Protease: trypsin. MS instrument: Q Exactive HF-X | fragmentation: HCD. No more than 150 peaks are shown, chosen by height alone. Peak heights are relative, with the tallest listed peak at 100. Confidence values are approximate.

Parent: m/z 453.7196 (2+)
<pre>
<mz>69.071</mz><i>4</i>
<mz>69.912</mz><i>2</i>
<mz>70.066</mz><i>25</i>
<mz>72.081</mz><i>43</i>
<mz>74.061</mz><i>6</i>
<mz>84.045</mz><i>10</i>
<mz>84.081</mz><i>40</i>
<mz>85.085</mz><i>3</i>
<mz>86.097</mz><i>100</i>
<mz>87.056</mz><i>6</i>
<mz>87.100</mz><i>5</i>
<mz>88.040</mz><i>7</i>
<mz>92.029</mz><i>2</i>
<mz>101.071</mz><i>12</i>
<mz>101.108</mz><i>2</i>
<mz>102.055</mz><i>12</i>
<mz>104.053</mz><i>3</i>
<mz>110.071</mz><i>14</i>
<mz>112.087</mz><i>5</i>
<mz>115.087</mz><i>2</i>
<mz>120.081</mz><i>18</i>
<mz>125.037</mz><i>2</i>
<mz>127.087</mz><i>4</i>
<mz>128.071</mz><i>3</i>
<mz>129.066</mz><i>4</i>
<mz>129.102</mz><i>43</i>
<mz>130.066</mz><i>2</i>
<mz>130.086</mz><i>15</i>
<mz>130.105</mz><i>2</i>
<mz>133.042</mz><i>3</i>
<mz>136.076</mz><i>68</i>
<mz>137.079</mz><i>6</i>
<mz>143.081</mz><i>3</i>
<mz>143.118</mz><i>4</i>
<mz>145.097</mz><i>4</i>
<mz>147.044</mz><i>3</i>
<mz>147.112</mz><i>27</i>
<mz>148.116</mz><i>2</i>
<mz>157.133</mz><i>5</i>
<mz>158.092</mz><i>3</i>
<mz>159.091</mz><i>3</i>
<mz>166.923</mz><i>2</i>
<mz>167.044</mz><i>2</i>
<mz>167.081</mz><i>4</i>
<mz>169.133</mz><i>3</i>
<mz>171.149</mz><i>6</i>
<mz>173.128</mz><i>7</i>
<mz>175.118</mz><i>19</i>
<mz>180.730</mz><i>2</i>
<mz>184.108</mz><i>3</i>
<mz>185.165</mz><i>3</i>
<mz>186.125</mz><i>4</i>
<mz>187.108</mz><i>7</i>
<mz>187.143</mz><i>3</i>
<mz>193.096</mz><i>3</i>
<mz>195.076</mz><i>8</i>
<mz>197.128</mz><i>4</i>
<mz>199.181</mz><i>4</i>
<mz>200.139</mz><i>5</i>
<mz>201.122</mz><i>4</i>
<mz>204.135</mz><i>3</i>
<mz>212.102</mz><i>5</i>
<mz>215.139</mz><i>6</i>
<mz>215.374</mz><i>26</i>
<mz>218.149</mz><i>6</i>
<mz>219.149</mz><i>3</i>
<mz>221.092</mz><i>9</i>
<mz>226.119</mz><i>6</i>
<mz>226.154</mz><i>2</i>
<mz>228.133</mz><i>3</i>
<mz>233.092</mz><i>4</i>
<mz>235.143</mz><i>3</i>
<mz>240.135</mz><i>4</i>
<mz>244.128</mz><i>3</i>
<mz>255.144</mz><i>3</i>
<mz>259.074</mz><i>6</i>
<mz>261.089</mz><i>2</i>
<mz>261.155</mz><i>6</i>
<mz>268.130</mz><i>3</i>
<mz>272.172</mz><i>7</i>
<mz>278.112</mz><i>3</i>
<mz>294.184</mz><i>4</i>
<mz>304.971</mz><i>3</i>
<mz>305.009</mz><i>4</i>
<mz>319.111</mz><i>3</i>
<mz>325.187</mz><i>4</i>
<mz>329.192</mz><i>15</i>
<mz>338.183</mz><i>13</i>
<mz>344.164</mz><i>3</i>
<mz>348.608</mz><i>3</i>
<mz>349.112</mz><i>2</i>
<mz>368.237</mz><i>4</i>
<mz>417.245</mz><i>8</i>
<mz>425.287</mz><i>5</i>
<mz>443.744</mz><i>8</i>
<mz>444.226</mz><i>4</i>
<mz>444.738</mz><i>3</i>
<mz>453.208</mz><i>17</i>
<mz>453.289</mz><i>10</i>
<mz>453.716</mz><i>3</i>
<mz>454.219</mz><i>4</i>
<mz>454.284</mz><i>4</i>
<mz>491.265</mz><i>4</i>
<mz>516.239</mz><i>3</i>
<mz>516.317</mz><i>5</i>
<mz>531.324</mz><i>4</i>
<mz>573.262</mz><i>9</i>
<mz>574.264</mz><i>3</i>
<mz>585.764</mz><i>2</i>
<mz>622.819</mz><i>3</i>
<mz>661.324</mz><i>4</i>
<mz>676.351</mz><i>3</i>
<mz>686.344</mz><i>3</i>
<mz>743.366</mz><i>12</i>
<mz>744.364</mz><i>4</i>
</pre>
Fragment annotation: 175.118: y1 +R, 272.172: y2 +P, 329.192: y3 +G, 573.262: y5 +ED, 686.344: y6 +I, 743.366: y7 +G, 221.092: b2 +YG, 158.092: y1-NH3, 255.144: y2-NH3, 193.096: a2, 453.716: parent^2, 70.066: P immonium, 84.045: E-H2O immonium, 86.097: L/I immonium, 88.040: D immonium, 102.055: E immonium, 112.087: R-NH3 immonium, 136.076: Y immonium, 87.100: L/I immonium M+1, 137.079: Y immonium M+1, 574.264: y5 M+1, 744.364: y7 M+1
Suggested sequence: YGIEDGPR
ID confidence: 99%
Other possibilities: none
Chemical formula: C39H59N11O14
Error: +0.4 ppm
Explained intensity: 36%
Cleavages seen: 6 of 7
Observed mass: 905.425 Da